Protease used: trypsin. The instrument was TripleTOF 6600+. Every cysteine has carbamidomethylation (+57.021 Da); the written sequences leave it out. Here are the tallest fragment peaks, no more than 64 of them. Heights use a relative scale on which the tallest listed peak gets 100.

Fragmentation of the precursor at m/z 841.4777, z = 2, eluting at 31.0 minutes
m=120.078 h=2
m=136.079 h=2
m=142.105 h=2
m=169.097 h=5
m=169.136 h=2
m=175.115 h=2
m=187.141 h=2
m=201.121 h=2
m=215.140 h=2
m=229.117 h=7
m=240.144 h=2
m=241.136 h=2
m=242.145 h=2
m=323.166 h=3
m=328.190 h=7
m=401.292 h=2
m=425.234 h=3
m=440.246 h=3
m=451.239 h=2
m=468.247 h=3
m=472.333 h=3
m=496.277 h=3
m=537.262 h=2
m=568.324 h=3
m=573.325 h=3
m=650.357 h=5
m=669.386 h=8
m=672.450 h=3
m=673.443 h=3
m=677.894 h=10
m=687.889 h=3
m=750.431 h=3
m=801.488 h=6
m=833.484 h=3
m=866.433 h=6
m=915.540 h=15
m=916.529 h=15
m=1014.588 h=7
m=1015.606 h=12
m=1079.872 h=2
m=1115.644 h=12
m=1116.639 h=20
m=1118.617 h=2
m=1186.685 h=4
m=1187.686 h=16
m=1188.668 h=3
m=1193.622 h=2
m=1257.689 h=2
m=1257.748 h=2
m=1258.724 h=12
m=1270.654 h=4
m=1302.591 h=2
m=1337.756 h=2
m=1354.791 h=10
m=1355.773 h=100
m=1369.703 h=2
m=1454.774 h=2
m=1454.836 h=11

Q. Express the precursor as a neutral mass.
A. 1680.941 Da [(m/z − 1.00728) × 2].

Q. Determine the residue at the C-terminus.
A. Arginine (R).

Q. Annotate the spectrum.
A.
175.115: y1 +R
401.292: y3 +IL
472.333: y4 +A
672.450: y6 +TV
801.488: y7 +E
915.540: y8 +N
1014.588: y9 +V
1115.644: y10 +T
1186.685: y11 +A
1257.748: y12 +A
1354.791: y13 +P
677.894: y13(2+)
229.117: b2 +ID
328.190: b3 +V
425.234: b4 +P
496.277: b5 +A
1337.756: y13-NH3
669.386: y13-NH3(2+)
650.357: b7-H2O
1193.622: b12-NH3
201.121: a2

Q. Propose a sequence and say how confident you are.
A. IDVPAATVNETVAILR (secure)

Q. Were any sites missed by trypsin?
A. Zero.